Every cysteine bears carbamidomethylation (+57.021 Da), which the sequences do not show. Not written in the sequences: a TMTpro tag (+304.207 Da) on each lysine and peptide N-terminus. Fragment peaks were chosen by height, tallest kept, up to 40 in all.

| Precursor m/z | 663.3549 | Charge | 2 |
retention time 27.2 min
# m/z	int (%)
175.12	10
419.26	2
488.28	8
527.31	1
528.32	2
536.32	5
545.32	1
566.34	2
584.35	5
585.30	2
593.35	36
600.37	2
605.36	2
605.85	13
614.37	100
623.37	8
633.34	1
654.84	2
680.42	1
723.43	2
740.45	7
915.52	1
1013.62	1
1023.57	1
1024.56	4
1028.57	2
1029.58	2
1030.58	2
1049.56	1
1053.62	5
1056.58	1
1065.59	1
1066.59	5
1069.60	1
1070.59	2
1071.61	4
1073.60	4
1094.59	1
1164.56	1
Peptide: NS[Phospho]PQALRR
Match confidence: highly likely
PTMs: phosphorylation on S2 | Error: +1.1 ppm | Intensity explained: 55% | Bond coverage: 3 of 7 | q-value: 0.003 | Organism: Homo sapiens
Peak labels: y_1 (175.12); b_1 (419.26); b_2-98 (488.28); b_7-98^2 (527.31); int PQALR (566.34); precursor-98^2 (614.37); precursor-17^2 (654.84); y_6-17 (723.43); y_6 (740.45); b_7-98 (1053.62)

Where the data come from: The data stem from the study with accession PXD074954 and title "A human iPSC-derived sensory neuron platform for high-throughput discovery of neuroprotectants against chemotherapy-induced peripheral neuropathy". The biological source of the sample is Homo sapiens. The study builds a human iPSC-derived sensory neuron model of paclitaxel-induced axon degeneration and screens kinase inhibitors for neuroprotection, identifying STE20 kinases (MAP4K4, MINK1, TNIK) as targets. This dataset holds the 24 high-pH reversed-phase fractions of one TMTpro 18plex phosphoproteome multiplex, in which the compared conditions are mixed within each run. Recorded for this sample: run type: fraction series; extract: Fe-NTA phosphopeptide enrichment; fraction: 11. The proteins underwent trypsin digestion. The mass spectrometer used was Orbitrap Ascend, with HCD as the fragmentation method.